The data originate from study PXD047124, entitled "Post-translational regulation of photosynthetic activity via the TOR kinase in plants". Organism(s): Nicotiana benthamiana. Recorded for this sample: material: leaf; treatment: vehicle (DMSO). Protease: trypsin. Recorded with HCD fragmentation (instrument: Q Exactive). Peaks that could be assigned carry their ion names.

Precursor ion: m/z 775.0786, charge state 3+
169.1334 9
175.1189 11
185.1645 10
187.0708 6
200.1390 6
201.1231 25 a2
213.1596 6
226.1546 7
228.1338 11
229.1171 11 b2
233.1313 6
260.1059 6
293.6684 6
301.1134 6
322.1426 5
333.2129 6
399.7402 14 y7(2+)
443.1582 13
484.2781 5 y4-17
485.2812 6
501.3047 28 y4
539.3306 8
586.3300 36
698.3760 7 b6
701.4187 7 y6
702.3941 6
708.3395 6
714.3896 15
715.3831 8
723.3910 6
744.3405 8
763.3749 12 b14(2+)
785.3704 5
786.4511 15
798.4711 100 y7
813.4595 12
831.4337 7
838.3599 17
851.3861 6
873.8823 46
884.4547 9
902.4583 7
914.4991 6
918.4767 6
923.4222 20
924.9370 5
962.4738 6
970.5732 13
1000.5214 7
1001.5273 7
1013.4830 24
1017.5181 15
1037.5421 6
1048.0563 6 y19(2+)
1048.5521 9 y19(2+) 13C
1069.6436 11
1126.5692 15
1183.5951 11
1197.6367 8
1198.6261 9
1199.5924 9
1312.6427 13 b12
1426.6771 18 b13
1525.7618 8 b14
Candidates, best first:
- DIAERLAEELGDNVPSLPKEK, probability 90%
Modified residues: none
Monoisotopic mass: 2322.2067 Da
Error: +3.1 ppm
Matched intensity: 34%
Backbone bonds with an ion: 7 of 20
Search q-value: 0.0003
Observed mass: 2322.214 Da
Order not shown by the fragments: D1-I2, A3-L6, A7-D12, S16-L17, P18-K21